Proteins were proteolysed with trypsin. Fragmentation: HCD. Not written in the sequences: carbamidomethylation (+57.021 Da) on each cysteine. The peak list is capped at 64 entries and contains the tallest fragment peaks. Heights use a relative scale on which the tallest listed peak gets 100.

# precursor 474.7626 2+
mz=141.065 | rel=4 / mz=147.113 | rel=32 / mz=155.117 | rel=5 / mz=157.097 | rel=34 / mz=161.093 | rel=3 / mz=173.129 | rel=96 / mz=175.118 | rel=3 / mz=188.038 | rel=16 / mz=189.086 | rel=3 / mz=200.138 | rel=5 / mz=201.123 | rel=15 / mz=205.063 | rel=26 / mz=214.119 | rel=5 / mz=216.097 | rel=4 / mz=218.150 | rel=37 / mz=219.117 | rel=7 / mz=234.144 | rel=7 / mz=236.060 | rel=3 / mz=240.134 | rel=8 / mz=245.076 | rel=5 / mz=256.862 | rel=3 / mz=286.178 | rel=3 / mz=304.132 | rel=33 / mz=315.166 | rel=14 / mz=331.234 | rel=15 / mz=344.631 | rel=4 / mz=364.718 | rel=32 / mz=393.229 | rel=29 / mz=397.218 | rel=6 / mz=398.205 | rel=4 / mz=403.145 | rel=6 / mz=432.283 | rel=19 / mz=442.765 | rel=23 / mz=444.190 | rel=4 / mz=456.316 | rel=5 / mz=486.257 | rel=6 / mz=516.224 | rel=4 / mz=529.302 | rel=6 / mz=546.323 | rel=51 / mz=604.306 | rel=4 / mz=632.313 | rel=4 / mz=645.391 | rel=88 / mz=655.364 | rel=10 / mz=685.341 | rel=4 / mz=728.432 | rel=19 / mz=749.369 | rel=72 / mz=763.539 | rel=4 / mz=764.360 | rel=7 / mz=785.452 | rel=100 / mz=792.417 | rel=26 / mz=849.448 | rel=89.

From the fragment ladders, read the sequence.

The precursor's neutral mass is 947.511 Da, given m/z 474.7626 and charge 2+.

y-ion ladder, read starting at the C-terminus, from H2O plus a proton (19.018):
y1 147.113: +128.095 = K
y2 218.150: +71.037 = A
y3 331.234: +113.084 = L/I
y4 432.283: +101.049 = T
y5 546.323: +114.040 = N
y6 645.391: +99.068 = V
y7 792.417: +147.026 = M(+15.99)
y8 849.448: +57.031 = G
The last y ion falls 99.07 short of MH+, which corresponds to V

b series (read from the N-terminus; start 1.007, a proton):
b(n) 157.097: +156.090 = tentatively R, or G + V, order unknown
b(n) 304.132: +147.035 = M(+15.99)

The spectrum matches VGM(+15.99)VNTLAK, whose calculated mass is 947.511 Da. The ladders do not distinguish L from I.

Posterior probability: 99%
Fragment matches: 147.113 (y1), 157.097 (b2), 200.138 (y2-H2O), 201.123 (y2-NH3), 205.063 (internal-GM(+15.99)), 214.119 (internal-VN), 216.097 (internal-NT), 218.150 (y2), 240.134 (b3-CH4SO), 286.178 (internal-TLA), 304.132 (b3), 315.166 (internal-VNT), 331.234 (y3), 432.283 (y4), 442.765 (p-CH4SO^2+), 529.302 (y5-NH3), 546.323 (y5), 645.391 (y6), 728.432 (y7-CH4SO), 785.452 (y8-CH4SO), 792.417 (y7), 849.448 (y8)